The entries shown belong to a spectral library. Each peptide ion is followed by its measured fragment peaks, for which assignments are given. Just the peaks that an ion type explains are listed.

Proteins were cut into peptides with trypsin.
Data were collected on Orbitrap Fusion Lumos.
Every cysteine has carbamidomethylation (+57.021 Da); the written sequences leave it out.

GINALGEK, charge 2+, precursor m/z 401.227
[102.05]=0.016 (E immonium)
[129.10]=0.143 (y1-H2O)
[130.09]=0.066 (y1-NH3)
[143.12]=1.000 (a2)
[147.11]=0.172 (y1)
[157.13]=0.017 (int(AL-CO))
[158.09]=0.084 (int(NA-CO))
[159.08]=0.013 (int(GE-CO))
[171.11]=0.138 (b2)
[185.13]=0.019 (int(AL))
[186.09]=0.139 (int(NA))
[187.07]=0.026 (int(GE))
[228.13]=0.011 (int(IN))
[242.15]=0.021 (int(ALG))
[258.14]=0.072 (y2-H2O)
[276.16]=0.053 (y2)
[282.15]=0.033 (int(LGE-H2O))
[285.16]=0.045 (b3)
[299.17]=0.080 (int(INA))
[300.16]=0.023 (int(LGE))
[315.17]=0.025 (y3-H2O)
[333.18]=0.368 (y3)
[339.17]=0.037 (b4-NH3)
[356.19]=0.036 (b4)
[428.25]=0.016 (y4-H2O)
[446.26]=0.246 (y4)
[517.30]=0.172 (y5)
[614.31]=0.175 (y6-NH3)
[631.34]=0.520 (y6)
How sure: firm, 99%

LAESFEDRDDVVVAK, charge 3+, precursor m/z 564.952
[143.12]=0.145 (int(VA-CO))
[147.11]=0.353 (y1)
[157.13]=0.478 (a2)
[171.11]=0.062 (int(VA))
[185.13]=0.307 (b2)
[200.14]=0.122 (y2-H2O)
[201.12]=0.067 (y2-NH3)
[218.15]=0.483 (y2)
[317.22]=0.255 (y3)
[416.29]=0.059 (y4)
[508.77]=0.060 (y9 2+)
[745.87]=0.063 (y13-H2O 2+)
[746.36]=0.068 (y13-NH3 2+)
[883.51]=0.100 (y8-H2O)
[1063.48]=0.231 (b9)
[1292.66]=0.181 (y11)
[1379.68]=0.603 (y12)
[1508.73]=0.974 (y13)
[1579.76]=1.000 (y14)
How sure: firm, 99%

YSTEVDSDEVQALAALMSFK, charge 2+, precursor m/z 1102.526
[201.12]=0.130 (int(EV-CO))
[203.10]=0.232 (int(TE-CO))
[213.09]=0.263 (int(TE-H2O))
[223.11]=0.171 (a2)
[229.12]=0.156 (int(EV))
[231.10]=0.642 (int(TE))
[233.09]=0.321 (b2-H2O)
[251.10]=0.313 (b2)
[256.16]=0.274 (int(ALA))
[294.18]=0.250 (y2)
[300.12]=0.421 (int(STE-H2O))
[318.13]=0.270 (int(STE))
[330.17]=0.241 (int(TEV))
[332.11]=0.165 (int(SDE))
[332.16]=0.156 (int(LMS))
[334.14]=0.783 (b3-H2O)
[344.15]=0.165 (int(EVD))
[381.21]=0.755 (y3)
[431.18]=0.109 (int(EVDS))
[447.14]=0.230 (int(DSDE))
[453.20]=0.113 (a4)
[463.18]=0.249 (b4-H2O)
[481.19]=0.233 (b4)
[512.25]=0.935 (y4)
[625.34]=0.717 (y5)
[696.37]=0.864 (y6)
[767.41]=1.000 (y7)
[880.49]=0.429 (y8)
[951.53]=0.498 (y9)
[1062.55]=0.162 (y10-NH3)
[1079.59]=0.486 (y10)
[1178.66]=0.315 (y11)
[1307.69]=0.161 (y12)
[1422.72]=0.164 (y13)
[1624.78]=0.874 (y15)
[1723.86]=0.216 (y16)
How sure: firm, 99%

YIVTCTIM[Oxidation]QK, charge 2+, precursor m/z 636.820
[129.10]=0.105 (y1-H2O)
[130.09]=0.024 (y1-NH3)
[133.04]=0.027 (C(cam) immonium)
[136.08]=0.476 (Y immonium)
[147.11]=0.063 (y1)
[173.13]=0.039 (int(VT-CO))
[201.12]=0.048 (int(VT))
[249.16]=1.000 (a2)
[258.14]=0.053 (y2-NH3)
[262.09]=0.037 (int(TC))
[275.17]=0.042 (y2)
[276.10]=0.023 (int(M[Oxidation]Q))
[277.15]=0.397 (b2)
[345.12]=0.023 (int(TCT-H2O))
[358.21]=0.107 (b3-H2O)
[363.13]=0.028 (int(TCT))
[376.22]=0.026 (b3)
[422.21]=0.239 (y3)
[462.20]=0.023 (int(VTCT))
[471.29]=0.038 (y4-CH4SO)
[522.20]=0.025 (int(CTIM[Oxidation]))
[535.29]=0.068 (y4)
[572.34]=0.056 (y5-CH4SO)
[619.31]=0.032 (y5-NH3)
[732.37]=0.138 (y6-CH4SO)
[796.37]=0.188 (y6)
[833.42]=0.316 (b7-H2O)
[897.42]=0.402 (y7)
[932.49]=0.392 (y8-CH4SO)
[978.47]=0.037 (y8-H2O)
[979.48]=0.041 (y8-H2O isotope)
[996.49]=0.397 (y8)
How sure: firm, 99%